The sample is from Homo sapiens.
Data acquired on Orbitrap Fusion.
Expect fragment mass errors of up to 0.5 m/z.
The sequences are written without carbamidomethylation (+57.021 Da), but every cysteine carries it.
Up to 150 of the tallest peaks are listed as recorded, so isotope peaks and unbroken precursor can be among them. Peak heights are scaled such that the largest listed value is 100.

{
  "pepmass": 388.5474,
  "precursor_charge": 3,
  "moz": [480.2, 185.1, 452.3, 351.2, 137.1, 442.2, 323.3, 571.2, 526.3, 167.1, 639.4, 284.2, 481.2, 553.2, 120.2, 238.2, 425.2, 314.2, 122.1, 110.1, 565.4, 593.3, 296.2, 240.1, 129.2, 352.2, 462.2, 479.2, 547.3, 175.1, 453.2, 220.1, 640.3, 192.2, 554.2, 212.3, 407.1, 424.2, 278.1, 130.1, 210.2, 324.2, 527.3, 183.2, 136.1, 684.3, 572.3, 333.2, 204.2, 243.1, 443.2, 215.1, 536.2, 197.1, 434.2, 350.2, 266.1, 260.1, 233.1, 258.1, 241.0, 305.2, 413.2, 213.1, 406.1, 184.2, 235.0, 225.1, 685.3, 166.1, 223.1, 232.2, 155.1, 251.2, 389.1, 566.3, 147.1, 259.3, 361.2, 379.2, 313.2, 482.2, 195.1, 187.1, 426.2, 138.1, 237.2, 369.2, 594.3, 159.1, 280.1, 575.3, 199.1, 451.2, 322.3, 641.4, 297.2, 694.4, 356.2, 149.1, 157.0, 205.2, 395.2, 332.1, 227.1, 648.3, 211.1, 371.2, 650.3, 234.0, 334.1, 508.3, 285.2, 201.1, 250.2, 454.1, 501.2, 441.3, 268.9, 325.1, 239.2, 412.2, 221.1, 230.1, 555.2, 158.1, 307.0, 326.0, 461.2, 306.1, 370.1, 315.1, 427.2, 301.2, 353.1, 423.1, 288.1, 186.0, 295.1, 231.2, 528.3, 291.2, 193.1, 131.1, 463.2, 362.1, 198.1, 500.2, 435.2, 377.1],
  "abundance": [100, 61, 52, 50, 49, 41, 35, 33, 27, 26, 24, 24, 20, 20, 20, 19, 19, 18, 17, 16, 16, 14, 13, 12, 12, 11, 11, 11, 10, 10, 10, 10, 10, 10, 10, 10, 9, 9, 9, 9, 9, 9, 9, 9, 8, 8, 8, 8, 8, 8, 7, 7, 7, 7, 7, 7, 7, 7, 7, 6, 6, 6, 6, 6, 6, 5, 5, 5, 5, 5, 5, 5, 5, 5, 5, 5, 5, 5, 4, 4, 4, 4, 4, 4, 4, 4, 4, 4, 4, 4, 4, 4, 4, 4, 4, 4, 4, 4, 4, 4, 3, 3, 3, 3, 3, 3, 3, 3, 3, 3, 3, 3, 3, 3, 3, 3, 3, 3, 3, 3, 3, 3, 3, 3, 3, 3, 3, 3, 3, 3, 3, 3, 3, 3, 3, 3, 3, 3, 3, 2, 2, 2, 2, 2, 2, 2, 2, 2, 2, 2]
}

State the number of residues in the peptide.
The peptide has 9 residues.

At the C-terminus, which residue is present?
R, arginine.

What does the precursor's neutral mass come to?
It comes to 1162.620 Da, via (m/z − 1.00728) × 3.

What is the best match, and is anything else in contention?
R(+10.01)ALELEQER(+10.01) (prob. 99%)

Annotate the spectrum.
y1 (185.1), y2 (314.2), y3 (442.2), y4 (571.2), y5 (684.3), y6^2+ (407.1), b2 (238.2), b3 (351.2), b4 (480.2), b5 (593.3), y1-H2O (167.1), y2-H2O (296.2), y3-H2O (424.2), y3-NH3 (425.2), b2-H2O (220.1), b4-H2O (462.2), a2 (210.2), a3 (323.3), b3 M+1 (352.2), y3-NH3 M+1 (426.2), y3 M+1 (443.2), b4 M+1 (481.2), y4 M+1 (572.3), b5 M+1 (594.3)

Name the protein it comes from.
Moesin (MSN, P26038), residues 371 to 379.

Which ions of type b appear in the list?
b2, b3, b4 and b5.

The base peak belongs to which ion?
The signal at m/z 480.2 corresponds to b4, namely the first 4 residues (RALE), charge 1+.